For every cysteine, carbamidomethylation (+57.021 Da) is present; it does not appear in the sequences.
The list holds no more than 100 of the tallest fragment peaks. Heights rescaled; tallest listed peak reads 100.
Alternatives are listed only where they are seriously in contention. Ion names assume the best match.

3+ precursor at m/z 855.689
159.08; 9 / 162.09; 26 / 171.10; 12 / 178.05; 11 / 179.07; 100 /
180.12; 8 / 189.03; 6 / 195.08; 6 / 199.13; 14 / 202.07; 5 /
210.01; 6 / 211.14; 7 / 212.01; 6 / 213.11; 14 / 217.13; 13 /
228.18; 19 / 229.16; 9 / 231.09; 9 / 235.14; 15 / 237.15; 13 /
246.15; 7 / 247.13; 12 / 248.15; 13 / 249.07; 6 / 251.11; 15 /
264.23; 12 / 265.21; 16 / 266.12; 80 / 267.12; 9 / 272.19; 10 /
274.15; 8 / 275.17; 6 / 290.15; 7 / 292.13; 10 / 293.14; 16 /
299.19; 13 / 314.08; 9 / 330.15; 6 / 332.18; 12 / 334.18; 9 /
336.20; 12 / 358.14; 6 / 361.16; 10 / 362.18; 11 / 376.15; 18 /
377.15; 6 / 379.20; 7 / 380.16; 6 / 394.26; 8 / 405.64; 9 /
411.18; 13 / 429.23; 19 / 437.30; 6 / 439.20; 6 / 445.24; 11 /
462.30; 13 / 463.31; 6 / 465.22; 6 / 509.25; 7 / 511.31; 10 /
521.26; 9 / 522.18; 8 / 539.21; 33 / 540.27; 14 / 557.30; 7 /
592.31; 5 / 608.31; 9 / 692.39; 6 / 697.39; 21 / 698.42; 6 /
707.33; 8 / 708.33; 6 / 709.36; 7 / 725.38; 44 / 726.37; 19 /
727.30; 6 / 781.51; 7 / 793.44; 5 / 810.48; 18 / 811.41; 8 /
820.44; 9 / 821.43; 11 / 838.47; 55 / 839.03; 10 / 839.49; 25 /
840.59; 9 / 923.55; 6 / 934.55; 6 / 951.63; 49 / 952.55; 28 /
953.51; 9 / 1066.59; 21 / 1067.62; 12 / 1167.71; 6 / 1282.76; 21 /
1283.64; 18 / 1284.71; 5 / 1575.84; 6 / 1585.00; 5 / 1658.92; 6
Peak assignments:
179.07  y1
266.12  y2
429.23  y3
557.30  y4
539.21  b5
725.38  b6
951.63  b8
1066.59  b9
1167.71  b10
1282.76  b11
248.15  y2-H2O
709.36  y6-H2O
521.26  b5-H2O
707.33  b6-H2O
820.44  b7-H2O
821.43  b7-NH3
934.55  b8-NH3
511.31  a5
697.39  a6
810.48  a7
923.55  a8
838.47  b7 or b14 2+
159.08  immonium W
726.37  b6 M+1
952.55  b8 M+1
1067.62  b9 M+1
Interpretation: GNDDHWIIDTDYETYAVQYSC [high, 99%]
Calculated mass: 2564.0438 Da | Matched intensity: 47% | Bonds covered: 10 of 20 | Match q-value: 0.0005

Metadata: Proteolysis: trypsin. Ions fragmented via HCD. Fragment tolerance: 0.5 m/z.